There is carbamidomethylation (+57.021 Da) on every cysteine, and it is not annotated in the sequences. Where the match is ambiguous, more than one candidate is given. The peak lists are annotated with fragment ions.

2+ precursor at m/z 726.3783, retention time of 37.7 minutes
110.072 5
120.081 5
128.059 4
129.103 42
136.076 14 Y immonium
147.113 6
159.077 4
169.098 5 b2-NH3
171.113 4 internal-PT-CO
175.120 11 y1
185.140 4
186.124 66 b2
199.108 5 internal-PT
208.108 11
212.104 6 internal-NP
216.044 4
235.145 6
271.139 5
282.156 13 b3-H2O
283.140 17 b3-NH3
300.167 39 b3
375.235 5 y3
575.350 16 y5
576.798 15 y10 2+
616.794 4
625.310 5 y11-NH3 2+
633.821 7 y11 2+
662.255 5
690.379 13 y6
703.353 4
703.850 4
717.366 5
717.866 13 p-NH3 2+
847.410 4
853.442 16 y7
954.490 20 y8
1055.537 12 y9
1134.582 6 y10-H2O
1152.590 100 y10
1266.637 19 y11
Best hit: GKNPTTYDSLSIR (0.99)
Modifications: none | Formula: C62H102N18O22 | Calculated mass: 1450.7416 Da | Mass error: +0.3 ppm | Protein match: Small nuclear ribonucleoprotein Sm D1 (SmD1, D7FT15) | Protein positions: 49-61 | Order not shown by the fragments: G1-K2, S9-L10, S11-I12

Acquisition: Species: Ectocarpus siliculosus. Sample conditions: strain: Ec32; material: histones from isolated nuclei; extract: acid-extracted histones, SDS-PAGE gel band, protease digest. The protease used was trypsin. Instrument used: Q Exactive HF-X. Fragmentation used: HCD.